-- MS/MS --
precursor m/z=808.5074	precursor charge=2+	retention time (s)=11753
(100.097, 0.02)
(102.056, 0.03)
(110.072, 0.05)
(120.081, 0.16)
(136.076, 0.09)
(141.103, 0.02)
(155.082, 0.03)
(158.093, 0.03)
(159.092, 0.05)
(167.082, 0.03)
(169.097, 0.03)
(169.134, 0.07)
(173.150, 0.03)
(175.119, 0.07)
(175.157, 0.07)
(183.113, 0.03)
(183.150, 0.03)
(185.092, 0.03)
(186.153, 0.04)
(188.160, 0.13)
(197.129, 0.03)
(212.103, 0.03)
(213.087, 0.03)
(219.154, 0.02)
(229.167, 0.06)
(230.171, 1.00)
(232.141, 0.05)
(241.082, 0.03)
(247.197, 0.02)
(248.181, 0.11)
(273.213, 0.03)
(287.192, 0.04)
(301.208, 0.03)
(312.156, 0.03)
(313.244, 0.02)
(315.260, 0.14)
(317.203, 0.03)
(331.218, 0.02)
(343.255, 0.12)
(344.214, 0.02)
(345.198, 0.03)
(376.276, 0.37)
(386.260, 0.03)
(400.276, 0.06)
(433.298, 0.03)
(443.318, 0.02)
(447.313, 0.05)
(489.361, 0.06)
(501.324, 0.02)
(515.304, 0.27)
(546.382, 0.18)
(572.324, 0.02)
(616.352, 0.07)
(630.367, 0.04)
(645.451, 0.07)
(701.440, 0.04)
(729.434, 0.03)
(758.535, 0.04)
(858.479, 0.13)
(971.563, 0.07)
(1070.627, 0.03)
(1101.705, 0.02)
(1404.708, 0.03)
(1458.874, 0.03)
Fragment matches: 230.17 is intact tag; 376.28 is y1; 515.30 is b3; 546.38 is y3; 315.26 is a1; 858.48 is b6; 343.26 is b1; 645.45 is y4; 971.56 is b7; 616.35 is b4; 400.28 is b2; 489.36 is y2; 758.54 is y5; 701.44 is a5; 729.43 is b5; 102.06 is imm(E); 1070.63 is b8; 1101.71 is y8
Proposed sequence: (+229.16)-IGDTIEIVGLK(+229.16)
Reliability: 99%
PTMs: a TMT 6/10/11-plex tag on the N-terminus and a TMT 6/10/11-plex tag on K11
Matched intensity: 59%
Protein: Elongation factor Tu, chloroplastic (tufA, Q4G342)
Residues: 247-257
Species: Emiliania huxleyi
Precursor neutral mass: 1615.000 Da
Residues whose order the peaks leave open: none

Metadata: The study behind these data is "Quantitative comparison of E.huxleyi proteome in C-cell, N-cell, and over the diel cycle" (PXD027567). Source organism: Emiliania huxleyi. The digest was prepared with trypsin. How were the spectra acquired? On Q Exactive HF, using HCD.